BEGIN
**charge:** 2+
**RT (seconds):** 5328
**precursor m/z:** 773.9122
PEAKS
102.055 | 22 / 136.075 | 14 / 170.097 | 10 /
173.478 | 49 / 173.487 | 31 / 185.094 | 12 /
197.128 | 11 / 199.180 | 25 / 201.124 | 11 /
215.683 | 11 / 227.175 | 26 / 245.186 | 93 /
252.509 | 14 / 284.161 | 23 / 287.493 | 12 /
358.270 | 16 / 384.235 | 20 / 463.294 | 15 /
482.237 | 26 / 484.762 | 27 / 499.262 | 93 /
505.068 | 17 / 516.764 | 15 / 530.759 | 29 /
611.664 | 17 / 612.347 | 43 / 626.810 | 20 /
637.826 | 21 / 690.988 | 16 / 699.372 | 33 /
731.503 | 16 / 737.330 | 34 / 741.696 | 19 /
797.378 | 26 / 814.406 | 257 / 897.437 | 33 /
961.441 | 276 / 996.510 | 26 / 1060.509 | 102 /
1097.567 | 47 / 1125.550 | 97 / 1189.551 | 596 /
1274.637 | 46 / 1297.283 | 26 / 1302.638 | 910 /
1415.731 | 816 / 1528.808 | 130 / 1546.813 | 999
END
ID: RVQDLSDM(ox)VEILI - high, 99%
Modifications: oxidation on M8
Formula: C66H115N17O23S
Precursor mass error: +1.7 ppm
Share of listed intensity explained: 88%
Bond coverage: 10 of 12
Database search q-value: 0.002
Protein match: Angiomotin-like protein 2 (AMOTL2, Q9Y2J4)
Protein's organism: Homo sapiens
Order taken from the database: R1-Q3
Ions assigned:
- 102.055: immonium E
- 201.124: internal LS
- 227.175: y2-H2O
- 245.186: y2
- 358.270: y3
- 384.235: b3
- 482.237: b4-NH3
- 499.262: b4
- 530.759: b9++
- 612.347: b5
- 699.372: b6
- 797.378: b7-NH3
- 814.406: b7
- 897.437: b8-CH4SO
- 961.441: b8
- 996.510: b9-CH4SO
- 1060.509: b9
- 1125.550: b10-CH4SO
- 1189.551: b10
- 1274.637: a11
- 1302.638: b11
- 1415.731: b12
- 1546.813: prec

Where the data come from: Material from Homo sapiens was analysed. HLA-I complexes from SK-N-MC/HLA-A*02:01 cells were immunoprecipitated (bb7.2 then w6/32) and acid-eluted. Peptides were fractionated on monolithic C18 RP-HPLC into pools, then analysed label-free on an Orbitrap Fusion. Conditions of this sample: run type: fraction series; strain: SK-N-MC expressing HLA-A*02:01; material: cells; health: Ewing sarcoma; treatment: untreated; extract: HLA class I peptides (bb7.2 immunoprecipitation); fraction: 10. There was no protease digestion in this experiment. The experiment used Orbitrap Fusion as its mass spectrometer.